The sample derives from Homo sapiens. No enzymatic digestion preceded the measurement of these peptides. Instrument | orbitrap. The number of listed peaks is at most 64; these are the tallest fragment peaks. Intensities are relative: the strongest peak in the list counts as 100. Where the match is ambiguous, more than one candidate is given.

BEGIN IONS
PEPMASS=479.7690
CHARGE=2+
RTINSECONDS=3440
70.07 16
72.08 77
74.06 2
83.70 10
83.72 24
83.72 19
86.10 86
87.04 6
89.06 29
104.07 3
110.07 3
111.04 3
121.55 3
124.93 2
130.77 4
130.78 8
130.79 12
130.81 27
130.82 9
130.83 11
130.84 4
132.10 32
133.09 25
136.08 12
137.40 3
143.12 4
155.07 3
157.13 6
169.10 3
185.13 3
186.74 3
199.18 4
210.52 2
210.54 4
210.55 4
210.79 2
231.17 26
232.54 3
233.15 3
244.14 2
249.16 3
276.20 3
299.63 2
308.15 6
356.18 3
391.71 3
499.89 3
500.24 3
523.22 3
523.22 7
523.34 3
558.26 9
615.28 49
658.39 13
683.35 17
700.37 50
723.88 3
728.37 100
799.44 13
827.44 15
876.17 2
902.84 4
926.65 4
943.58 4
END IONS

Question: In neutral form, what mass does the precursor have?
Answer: Computed: 957.523 Da. Method: (m/z − 1.00728) × 2.

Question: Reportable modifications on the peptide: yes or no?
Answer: None to report.

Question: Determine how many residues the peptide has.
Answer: Its length is 9 residues.

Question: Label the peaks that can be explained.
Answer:
ion	m/z
b7	728.37
imm. L/I	86.10
imm. V	72.08
a7	700.37
b6	615.28
y1	132.10
y2	231.17
b8	827.44
a8	799.44
b5	558.26
b6^2+	308.15
b7-NH3^2+	356.18
b6-NH3^2+	299.63
b2	244.14

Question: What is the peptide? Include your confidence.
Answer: SRDAQGLVL
Conf.: near certain

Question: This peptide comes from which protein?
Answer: Major vault protein (MVP, Q14764), residues 66 to 74.

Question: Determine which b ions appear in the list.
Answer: b2, b5, b6, b7 and b8.

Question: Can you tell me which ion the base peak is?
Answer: The peak at m/z 728.37 is the ion b7, which here means the first 7 residues (SRDAQGL), charge 1+.